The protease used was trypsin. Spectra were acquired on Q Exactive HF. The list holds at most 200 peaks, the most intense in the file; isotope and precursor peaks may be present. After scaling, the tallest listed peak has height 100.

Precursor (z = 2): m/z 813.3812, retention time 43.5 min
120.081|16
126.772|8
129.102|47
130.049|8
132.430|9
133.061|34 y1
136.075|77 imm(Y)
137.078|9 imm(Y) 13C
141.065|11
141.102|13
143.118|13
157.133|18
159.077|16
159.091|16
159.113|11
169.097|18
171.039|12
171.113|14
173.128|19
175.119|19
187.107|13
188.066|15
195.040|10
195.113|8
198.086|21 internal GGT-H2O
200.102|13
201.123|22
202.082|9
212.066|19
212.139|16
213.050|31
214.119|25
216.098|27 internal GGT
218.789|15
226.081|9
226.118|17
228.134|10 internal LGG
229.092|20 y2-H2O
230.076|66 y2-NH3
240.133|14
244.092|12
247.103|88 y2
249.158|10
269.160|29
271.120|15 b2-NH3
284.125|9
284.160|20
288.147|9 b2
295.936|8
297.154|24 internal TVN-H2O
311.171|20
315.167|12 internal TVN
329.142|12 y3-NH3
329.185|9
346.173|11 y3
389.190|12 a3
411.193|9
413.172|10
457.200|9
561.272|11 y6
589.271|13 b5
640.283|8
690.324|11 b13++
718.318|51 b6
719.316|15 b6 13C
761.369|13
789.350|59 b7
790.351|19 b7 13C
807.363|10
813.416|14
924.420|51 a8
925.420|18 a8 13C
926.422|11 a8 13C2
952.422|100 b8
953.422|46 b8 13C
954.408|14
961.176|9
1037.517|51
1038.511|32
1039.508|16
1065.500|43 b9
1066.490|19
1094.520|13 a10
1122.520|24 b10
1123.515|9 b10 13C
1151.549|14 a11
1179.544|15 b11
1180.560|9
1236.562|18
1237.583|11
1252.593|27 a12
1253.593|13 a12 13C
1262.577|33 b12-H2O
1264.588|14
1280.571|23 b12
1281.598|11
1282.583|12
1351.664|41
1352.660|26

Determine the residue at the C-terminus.
N, asparagine.

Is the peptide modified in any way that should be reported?
The answer is no.

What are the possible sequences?
1. MRETAEAYLGGTVNN [high, 99%]

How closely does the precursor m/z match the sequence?
The deviation from the calculated m/z of 813.3830 is -2.3 ppm.

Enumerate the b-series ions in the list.
b2, b5, b6, b7, b8, b9, b10, b11, b12 and b13.

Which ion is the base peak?
mz=952.422; ion=b8; description=the first 8 residues (MRETAEAY), charge 1+

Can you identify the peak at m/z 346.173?
The ion y3 accounts for m/z 346.173: the last 3 residues (VNN), charge 1+.